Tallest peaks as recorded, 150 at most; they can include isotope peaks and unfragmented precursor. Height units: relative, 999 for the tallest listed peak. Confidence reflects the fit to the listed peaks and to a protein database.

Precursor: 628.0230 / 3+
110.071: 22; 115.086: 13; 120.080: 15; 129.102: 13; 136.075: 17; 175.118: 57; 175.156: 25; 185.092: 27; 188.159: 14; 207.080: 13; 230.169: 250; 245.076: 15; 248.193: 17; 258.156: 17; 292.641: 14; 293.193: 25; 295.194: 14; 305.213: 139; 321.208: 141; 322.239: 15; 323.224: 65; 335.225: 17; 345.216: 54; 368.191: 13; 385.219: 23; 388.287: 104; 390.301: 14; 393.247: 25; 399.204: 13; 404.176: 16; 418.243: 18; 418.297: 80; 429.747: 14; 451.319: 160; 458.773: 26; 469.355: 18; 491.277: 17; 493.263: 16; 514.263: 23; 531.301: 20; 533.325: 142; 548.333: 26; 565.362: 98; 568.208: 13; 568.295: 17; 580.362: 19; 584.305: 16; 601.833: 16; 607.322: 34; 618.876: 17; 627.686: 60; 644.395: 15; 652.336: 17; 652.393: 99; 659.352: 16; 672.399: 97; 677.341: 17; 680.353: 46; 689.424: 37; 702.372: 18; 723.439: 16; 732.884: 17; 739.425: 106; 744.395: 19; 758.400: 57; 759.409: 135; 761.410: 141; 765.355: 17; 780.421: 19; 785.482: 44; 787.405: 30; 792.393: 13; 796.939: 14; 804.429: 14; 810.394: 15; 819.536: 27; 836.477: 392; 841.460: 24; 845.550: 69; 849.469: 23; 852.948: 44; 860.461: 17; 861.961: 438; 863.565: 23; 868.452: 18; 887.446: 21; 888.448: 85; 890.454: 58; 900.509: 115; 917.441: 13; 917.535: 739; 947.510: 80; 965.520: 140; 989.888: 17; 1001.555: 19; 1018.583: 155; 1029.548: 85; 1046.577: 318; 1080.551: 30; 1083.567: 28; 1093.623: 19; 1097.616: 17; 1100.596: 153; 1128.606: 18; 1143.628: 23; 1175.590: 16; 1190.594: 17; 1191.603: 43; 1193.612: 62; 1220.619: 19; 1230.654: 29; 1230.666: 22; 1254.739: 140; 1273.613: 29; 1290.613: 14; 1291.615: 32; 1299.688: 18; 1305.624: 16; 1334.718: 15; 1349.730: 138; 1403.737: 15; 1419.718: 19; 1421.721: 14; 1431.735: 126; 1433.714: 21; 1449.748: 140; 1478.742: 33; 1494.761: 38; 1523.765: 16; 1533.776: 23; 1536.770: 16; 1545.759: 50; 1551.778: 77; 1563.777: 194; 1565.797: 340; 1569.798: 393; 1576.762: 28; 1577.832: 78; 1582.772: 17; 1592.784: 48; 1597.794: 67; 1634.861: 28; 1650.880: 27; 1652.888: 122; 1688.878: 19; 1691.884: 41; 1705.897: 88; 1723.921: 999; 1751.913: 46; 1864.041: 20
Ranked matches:
* [TMTpro]-LEVRDEPSSNK[TMTpro], tentative, 40%
* [TMTpro]-LEVREDPSSNK[TMTpro], speculative, 35%
Neutral mass: 1881.047 Da
Ion assignments for the first candidate: 451.32 [y1], 565.36 [y2], 652.39 [y3], 739.43 [y4], 836.48 [y5], 965.52 [y6], 1080.55 [y7], 732.88 [y10++], 418.30 [b1], 917.54 [b5], 1046.58 [b6], 1143.63 [b7], 1230.67 [b8], 659.35 [b9++], 1431.74 [b10], 548.33 [y2-NH3], 947.51 [y6-H2O], 785.48 [b4-NH3], 393.25 [b4-NH3++], 900.51 [b5-NH3], 1029.55 [b6-NH3], 607.32 [b8-NH3++], 1299.69 [b9-H2O], 390.30 [a1], 1018.58 [a6], 1403.74 [a10], 385.22 [int EVR], 305.21 [intact tag]

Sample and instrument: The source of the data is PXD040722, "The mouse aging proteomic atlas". The sample material stems from Mus musculus. Digestion protease: trypsin. Tandem mass spectra were obtained on Orbitrap Fusion Lumos.